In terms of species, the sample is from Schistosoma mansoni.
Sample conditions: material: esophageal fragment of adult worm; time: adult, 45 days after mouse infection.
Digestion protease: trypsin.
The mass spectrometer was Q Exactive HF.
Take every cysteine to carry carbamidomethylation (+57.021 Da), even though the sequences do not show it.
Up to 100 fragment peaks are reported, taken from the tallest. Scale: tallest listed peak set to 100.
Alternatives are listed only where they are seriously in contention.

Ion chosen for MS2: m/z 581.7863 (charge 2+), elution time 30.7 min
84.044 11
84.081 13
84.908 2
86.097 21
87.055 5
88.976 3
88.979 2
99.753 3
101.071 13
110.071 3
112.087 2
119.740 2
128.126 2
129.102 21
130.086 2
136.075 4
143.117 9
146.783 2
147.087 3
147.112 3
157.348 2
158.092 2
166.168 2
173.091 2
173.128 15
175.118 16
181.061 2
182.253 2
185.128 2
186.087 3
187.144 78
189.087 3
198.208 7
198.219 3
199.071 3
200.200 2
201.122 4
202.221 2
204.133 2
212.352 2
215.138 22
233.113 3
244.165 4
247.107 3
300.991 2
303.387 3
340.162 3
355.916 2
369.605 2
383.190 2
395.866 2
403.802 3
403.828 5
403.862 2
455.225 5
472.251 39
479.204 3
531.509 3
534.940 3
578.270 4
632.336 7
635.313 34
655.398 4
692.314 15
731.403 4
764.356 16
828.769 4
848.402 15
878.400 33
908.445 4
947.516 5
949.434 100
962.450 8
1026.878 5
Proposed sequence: SLNGVNVCGSR, 99%
PTMs: only the fixed ones; Elemental formula: C45H79N17O17S; Monoisotopic mass: 1161.5561 Da; Precursor mass error: +1.7 ppm; Backbone bonds with an ion: 6 of 10; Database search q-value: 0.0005; Precursor neutral mass: 1161.558 Da; Order not shown by the fragments: S1-L2, G4-V5, C8-S10
Interpreted peaks:
m/z 175.118: y1
m/z 479.204: y4
m/z 578.270: y5
m/z 692.314: y6
m/z 848.402: y8
m/z 962.450: y9
m/z 201.122: b2
m/z 158.092: y1-17
m/z 173.128: a2
m/z 86.097: imm. L/I
m/z 87.055: imm. N
m/z 112.087: imm. R-17
Likely co-fragmented peptide: TLANEYPAER (2+, m/z 582.29): b2 215.138, y4 472.251, y5 635.313, y6 764.356, y7 878.400, y8 949.434